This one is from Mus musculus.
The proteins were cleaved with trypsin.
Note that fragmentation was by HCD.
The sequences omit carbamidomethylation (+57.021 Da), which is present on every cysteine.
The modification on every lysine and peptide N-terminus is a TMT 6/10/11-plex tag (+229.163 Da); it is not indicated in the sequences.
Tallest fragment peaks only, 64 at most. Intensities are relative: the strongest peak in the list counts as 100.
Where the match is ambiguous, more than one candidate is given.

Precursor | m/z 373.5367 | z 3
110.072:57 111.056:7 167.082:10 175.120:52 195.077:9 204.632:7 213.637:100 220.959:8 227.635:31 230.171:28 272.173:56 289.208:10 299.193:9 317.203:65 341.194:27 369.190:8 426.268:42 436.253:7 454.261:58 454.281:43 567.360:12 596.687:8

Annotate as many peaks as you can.
175.120: y1 +R; 272.173: y2 +P; 317.203: b1 +S; 454.261: b2 +H; 227.635: b2^2+; 341.194: y3-H3PO4; 454.281: y4-H3PO4; 567.360: y5-H3PO4; 436.253: b2-H2O; 289.208: a1; 426.268: a2; 110.072: imm(H); 230.171: cleaved tag

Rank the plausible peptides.
SHILS(ph)PR
Certainty: probable, 95%
Runners-up: none

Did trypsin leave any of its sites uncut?
No missed sites.

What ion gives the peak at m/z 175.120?
It is y1 at m/z 175.120: the last residue (R), charge 1+.

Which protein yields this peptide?
Neurabin-1 (Ppp1r9a, H3BJD6), residues 335 to 341 (not unique: other genes encoding it, 1).

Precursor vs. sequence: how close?
Taking 373.5355 as the calculated m/z, the error equals +3.1 ppm.